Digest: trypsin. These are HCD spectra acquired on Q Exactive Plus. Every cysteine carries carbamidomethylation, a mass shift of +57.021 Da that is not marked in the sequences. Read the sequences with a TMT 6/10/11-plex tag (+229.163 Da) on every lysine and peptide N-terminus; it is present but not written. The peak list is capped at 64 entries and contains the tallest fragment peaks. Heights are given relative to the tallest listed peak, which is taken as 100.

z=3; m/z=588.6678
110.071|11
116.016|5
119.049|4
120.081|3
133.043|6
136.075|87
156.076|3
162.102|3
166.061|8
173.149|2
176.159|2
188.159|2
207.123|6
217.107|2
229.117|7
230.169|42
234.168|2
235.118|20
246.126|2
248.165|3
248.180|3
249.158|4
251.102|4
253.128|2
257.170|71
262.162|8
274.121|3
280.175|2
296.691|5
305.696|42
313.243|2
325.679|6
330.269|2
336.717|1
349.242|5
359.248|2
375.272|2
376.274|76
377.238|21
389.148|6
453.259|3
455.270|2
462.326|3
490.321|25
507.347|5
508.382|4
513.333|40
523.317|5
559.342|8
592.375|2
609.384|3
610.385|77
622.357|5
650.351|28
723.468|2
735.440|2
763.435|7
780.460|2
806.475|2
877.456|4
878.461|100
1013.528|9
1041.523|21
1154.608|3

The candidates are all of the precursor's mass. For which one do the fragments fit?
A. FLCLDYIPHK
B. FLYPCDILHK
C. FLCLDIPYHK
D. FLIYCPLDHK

(A)
Totals of matched b and y ions: 13 for A, 5 for B, 8 for C and 5 for D.

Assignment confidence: near certain, 99%
Identified fragments: imm. H (110.071) | imm. F (120.081) | imm. C(cam) (133.043) | imm. Y (136.075) | internal PH-CO (207.123) | internal LD (229.117) | cleaved tag (230.169) | internal PH (235.118) | internal LC-CO (246.126) | y2++ (257.170) | internal LC (274.121) | y3++ (305.696) | a1 (349.242) | y1-NH3 (359.248) | y1 (376.274) | b1 (377.238) | internal CLD (389.148) | a2 (462.326) | b2 (490.321) | y2 (513.333) | y3-H2O (592.375) | y3 (610.385) | a3 (622.357) | b3 (650.351) | y4 (723.468) | a4 (735.440) | b4 (763.435) | b5 (878.461) | a6 (1013.528) | b6 (1041.523) | b7 (1154.608)